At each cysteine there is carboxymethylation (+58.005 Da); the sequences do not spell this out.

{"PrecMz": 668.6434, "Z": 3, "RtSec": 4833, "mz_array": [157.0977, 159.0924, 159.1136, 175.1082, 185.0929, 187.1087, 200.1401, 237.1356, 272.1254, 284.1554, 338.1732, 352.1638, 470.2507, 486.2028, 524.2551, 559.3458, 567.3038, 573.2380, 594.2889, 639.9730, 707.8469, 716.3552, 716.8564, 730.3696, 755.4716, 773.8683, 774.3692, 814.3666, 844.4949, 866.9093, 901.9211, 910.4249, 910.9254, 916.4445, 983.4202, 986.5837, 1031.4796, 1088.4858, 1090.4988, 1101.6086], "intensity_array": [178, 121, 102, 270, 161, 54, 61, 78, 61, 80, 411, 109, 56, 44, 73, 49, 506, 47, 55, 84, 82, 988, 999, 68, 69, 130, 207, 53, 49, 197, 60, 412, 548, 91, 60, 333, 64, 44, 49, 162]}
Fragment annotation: 157.0977 (a2); 159.0924 (immonium W); 185.0929 (b2); 272.1254 (b3); 284.1554 (y5++); 470.2507 (y4); 486.2028 (internal PSWD); 567.3038 (y5); 573.2380 (b5); 594.2889 (y9++); 707.8469 (y11-NH3++); 716.3552 (y11++); 716.8564 (y11++ isotope); 730.3696 (y6); 773.8683 (y12++); 774.3692 (y12++ isotope); 866.9093 (y13++); 910.4249 (y14++); 910.9254 (y14++ isotope); 916.4445 (y7); 1031.4796 (y8); 1088.4858 (b9)
Peptide matches:
* SPSWDPFRDWYPAHSR 0.99
Chemical formula: C93H122N26O25
Calculated monoisotopic mass: 2002.9074 Da
Mass error: +0.5 ppm

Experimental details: Material from Sus scrofa was analysed. Sample details: material: vocal fold; treatment: decellularized. Proteolysis was carried out with trypsin. The spectra were recorded on Orbitrap Fusion.